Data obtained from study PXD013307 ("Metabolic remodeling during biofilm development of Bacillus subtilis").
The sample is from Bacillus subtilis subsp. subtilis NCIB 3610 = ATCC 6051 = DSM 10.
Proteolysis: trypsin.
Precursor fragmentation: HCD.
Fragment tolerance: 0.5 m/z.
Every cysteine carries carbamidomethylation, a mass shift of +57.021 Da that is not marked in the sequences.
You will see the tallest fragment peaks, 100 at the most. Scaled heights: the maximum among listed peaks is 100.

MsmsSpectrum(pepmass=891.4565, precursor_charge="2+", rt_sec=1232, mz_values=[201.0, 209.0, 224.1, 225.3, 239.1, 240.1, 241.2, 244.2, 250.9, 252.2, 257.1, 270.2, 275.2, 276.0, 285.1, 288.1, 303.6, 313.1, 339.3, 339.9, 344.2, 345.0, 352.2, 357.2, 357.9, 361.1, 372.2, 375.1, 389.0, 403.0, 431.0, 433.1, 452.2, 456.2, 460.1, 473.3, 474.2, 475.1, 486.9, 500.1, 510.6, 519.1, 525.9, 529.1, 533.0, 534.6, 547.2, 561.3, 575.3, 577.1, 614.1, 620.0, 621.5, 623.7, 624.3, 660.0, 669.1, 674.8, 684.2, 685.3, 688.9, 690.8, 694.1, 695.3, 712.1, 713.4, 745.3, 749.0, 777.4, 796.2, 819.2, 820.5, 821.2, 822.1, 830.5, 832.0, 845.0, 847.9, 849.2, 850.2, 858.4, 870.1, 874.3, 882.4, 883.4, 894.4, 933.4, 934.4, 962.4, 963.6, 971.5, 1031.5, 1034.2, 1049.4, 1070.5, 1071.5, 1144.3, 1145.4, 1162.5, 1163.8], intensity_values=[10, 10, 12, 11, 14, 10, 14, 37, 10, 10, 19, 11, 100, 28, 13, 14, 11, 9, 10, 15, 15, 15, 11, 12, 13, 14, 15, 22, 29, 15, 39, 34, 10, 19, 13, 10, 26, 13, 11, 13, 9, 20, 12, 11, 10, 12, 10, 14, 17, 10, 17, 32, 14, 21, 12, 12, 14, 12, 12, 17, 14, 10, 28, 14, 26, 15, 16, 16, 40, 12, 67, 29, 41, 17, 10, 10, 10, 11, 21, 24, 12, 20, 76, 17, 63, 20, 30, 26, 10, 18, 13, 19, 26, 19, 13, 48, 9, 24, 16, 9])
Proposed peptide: GETSVTHHISLTEDKK
Posterior probability: 99%
Theoretical neutral mass: 1780.8955 Da
Error: +1.6 ppm
Backbone bonds with an ion: 11 of 15
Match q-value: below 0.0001
Source protein: Uncharacterized protein YbfJ (ybfJ, O31451)
Organism: Bacillus subtilis
Order taken from the database: G1-T3, E13-D14
Fragment matches: y(2) +KK (275.2); y(4) +ED (519.1); y(5) +T (620.0); y(7) +SL (820.5); y(8) +I (933.4); y(9) +H (1070.5); b(3) +GET (288.1); b(4) +S (375.1); b(5) +V (474.2); b(6) +T (575.3); b(7) +H (712.1); b(8) +H (849.2); b(9) +I (962.4); b(10) +S (1049.4); b(11) +L (1162.5); y(2)-H2O (257.1); b(3)-H2O (270.2); b(5)-H2O (456.2); b(10)-H2O (1031.5); a(6) (547.2); a(7) (684.2); parent-H2O²⁺ (882.4); parent-NH3²⁺ (883.4)